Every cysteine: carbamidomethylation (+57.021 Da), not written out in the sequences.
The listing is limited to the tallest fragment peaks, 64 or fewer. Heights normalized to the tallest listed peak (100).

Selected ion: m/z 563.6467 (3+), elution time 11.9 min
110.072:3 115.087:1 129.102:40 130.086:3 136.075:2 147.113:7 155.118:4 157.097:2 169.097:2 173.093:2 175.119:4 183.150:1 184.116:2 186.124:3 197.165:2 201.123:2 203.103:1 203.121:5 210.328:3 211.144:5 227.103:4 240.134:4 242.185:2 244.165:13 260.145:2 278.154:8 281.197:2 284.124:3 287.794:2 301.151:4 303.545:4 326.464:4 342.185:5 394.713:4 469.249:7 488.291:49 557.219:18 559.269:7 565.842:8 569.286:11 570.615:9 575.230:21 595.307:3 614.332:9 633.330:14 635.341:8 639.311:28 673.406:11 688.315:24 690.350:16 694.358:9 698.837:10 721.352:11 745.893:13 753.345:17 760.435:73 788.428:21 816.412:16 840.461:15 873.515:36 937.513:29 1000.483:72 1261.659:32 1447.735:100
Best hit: LKSDDKELSGKPLMK, 95%
PTMs: none
Formula: C73H129N19O24S
Bond coverage: 9 of 14
From protein: Elongation factor Tu, chloroplastic (CHLRE_12g516200v5, A8JHX9)
Protein positions: 307-321
Order not shown by the fragments: S3-D5, K6-E7, G10-K11, P12-L13
Peaks accounted for: 147.11 -> y1; 278.15 -> y2; 488.29 -> y4; 673.41 -> y6; 760.44 -> y7; 873.52 -> y8; 565.84 -> y10++; 1447.74 -> y13; 788.43 -> y14++; 242.19 -> b2; 559.27 -> b5; 816.41 -> b7; 129.10 -> y1-H2O; 130.09 -> y1-NH3; 260.15 -> y2-H2O; 614.33 -> y11-H2O++; 183.15 -> internal PL-CO; 186.12 -> internal GK; 201.12 -> internal LS; 211.14 -> internal PL; 342.19 -> internal PLM

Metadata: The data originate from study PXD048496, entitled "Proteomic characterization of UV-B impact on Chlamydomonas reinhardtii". Species of origin: Chlamydomonas reinhardtii. Conditions of this sample: material: cells, membrane-enriched pellet; treatment: control (UV-B blocked); time: 16 h; medium: High Salt Medium. Cleavage enzyme: trypsin. Instrument: Q Exactive HF.